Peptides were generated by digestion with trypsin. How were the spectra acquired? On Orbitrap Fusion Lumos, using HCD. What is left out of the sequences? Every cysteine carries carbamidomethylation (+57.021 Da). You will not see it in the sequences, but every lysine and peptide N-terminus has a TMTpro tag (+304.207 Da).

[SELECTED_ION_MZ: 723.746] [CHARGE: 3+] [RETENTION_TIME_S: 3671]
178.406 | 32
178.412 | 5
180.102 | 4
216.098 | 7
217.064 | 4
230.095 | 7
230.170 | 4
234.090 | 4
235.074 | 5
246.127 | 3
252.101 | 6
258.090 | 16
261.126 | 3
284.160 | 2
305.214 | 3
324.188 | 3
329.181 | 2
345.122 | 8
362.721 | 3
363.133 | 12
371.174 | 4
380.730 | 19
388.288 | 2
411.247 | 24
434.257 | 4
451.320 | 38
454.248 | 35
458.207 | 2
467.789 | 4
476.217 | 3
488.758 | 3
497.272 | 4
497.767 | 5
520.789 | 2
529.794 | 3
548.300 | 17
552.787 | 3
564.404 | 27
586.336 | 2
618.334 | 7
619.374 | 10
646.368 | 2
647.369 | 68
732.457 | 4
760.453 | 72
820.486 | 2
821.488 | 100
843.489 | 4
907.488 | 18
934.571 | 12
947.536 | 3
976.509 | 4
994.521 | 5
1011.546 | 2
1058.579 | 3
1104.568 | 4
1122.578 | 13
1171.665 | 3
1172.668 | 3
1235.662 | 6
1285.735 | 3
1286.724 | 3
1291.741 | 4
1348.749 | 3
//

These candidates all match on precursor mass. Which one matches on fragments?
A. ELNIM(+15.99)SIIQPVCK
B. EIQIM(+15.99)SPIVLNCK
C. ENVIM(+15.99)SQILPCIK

C, peptide ENVIM(+15.99)SQILPCIK. Series b and y, matched ions: 2 for A, 2 for B and 16 for C.

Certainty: firm
Identified fragments: 451.320: y(1)+, 564.404: y(2)+, 362.721: y(3)++, 821.488: y(4)+, 411.247: y(4)++, 934.571: y(5)+, 467.789: y(5)++, 434.257: b(1)+, 548.300: b(2)+, 647.369: b(3)+, 760.453: b(4)+, 907.488: b(5)+, 994.521: b(6)+, 1122.578: b(7)+, 1235.662: b(8)+, 1348.749: b(9)+, 843.489: b(5)-CH4SO+, 976.509: b(6)-H2O+, 1058.579: b(7)-CH4SO+, 1104.568: b(7)-H2O+, 1171.665: b(8)-CH4SO+, 619.374: a(3)+, 732.457: a(4)+, 216.098: internal SQ, 217.064: internal M(+15.99)S-H2O, 230.095: internal PC-CO, 235.074: internal M(+15.99)S, 258.090: internal PC, 261.126: internal IM(+15.99), 329.181: internal SQI, 345.122: internal M(+15.99)SQ-H2O, 363.133: internal M(+15.99)SQ, 371.174: internal LPC, 476.217: internal IM(+15.99)SQ, 305.214: intact tag, 1172.668: b(8)-CH4SO+ isotope